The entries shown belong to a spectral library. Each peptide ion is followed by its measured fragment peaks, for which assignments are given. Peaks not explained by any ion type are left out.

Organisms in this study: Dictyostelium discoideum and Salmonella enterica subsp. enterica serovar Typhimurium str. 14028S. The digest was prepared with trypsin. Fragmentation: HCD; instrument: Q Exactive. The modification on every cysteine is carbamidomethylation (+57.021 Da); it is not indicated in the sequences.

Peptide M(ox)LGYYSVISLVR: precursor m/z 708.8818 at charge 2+
[136.075] 43 (immonium Y)
[158.092] 5 (y1-NH3)
[175.118] 31 (y1)
[197.127] 12 (b2-CH4SO)
[201.123] 10 (int(IS))
[233.130] 100 (a2)
[254.148] 6 (b3-CH4SO)
[261.125] 61 (b2)
[318.146] 23 (b3)
[453.214] 12 (a4)
[474.302] 14 (y4)
[481.212] 5 (b4)
[587.384] 20 (y5)
[686.449] 11 (y6)
[773.486] 55 (y7)
[936.548] 60 (y8)
[1099.607] 24 (y9)
[1156.627] 70 (y10)
Estimated confidence: confident

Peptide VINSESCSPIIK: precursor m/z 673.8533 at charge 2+
[102.055] 3 (immonium E)
[129.102] 8 (y1-H2O)
[130.086] 7 (y1-NH3)
[147.113] 17 (y1)
[174.087] 5 (int(NS-CO))
[183.148] 2 (int(PI-CO))
[184.072] 4 (int(NS-H2O))
[185.165] 100 (a2)
[202.082] 13 (int(NS))
[211.144] 4 (int(PI))
[213.159] 38 (b2)
[217.081] 3 (int(SE))
[228.133] 8 (int(IN))
[260.196] 11 (y2)
[298.174] 2 (int(SPI))
[313.114] 4 (int(NSE-H2O))
[324.228] 3 (int(PII))
[327.201] 10 (b3)
[331.124] 5 (int(NSE))
[414.230] 3 (b4)
[418.157] 2 (int(NSES))
[470.333] 26 (y4)
[501.746] 4 (y9-H2O++)
[557.365] 8 (y5)
[558.771] 6 (y10-H2O++)
[717.393] 10 (y6)
[804.427] 40 (y7)
[933.471] 19 (y8)
[1020.500] 27 (y9)
[1116.534] 4 (y10-H2O)
[1117.525] 11 (y10-NH3)
[1134.543] 56 (y10)
[1247.616] 3 (y11)
Estimated confidence: confident

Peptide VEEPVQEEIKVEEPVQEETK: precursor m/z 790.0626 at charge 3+
[101.071] 3 (immonium Q)
[102.055] 16 (immonium E)
[129.102] 31 (y1-H2O)
[147.112] 12 (y1)
[169.133] 15 (int(PV-CO))
[197.127] 5 (int(PV))
[201.123] 100 (a2)
[229.117] 100 (b2)
[230.148] 5 (y2-H2O)
[248.160] 15 (y2)
[258.108] 4 (int(QE))
[259.092] 16 (int(EE))
[325.185] 9 (int(PVQ))
[358.158] 18 (b3)
[387.149] 5 (int(QEE))
[415.713] 12 (y7++)
[454.226] 9 (int(EPVQ))
[455.213] 4 (b4)
[506.240] 4 (y4)
[583.269] 15 (int(PVQEE))
[634.300] 9 (y5)
[658.332] 5 (y11++)
[671.005] 9 (y17+++)
[671.344] 19 (y17+++ 13C)
[696.349] 13 (b12-H2O++)
[830.422] 32 (y7)
[835.411] 4 (y14-NH3++)
[843.911] 10 (y14++)
[898.936] 4 (y15-H2O++)
[899.440] 15 (y15-NH3++)
[907.952] 18 (y15++)
[957.484] 5 (y16++)
[959.458] 12 (y8)
[997.500] 5 (y17-NH3++)
[1006.011] 61 (y17++)
[1061.533] 20 (y18-H2O++)
[1062.021] 24 (y18-NH3++)
[1070.524] 17 (y18++)
[1071.032] 25 (y18++ 13C)
[1088.502] 21 (y9)
[1126.050] 3 (y19-H2O++)
[1181.596] 5 (b10)
[1187.584] 22 (y10)
[1315.662] 18 (y11)
[1557.800] 4 (y13)
Estimated confidence: confident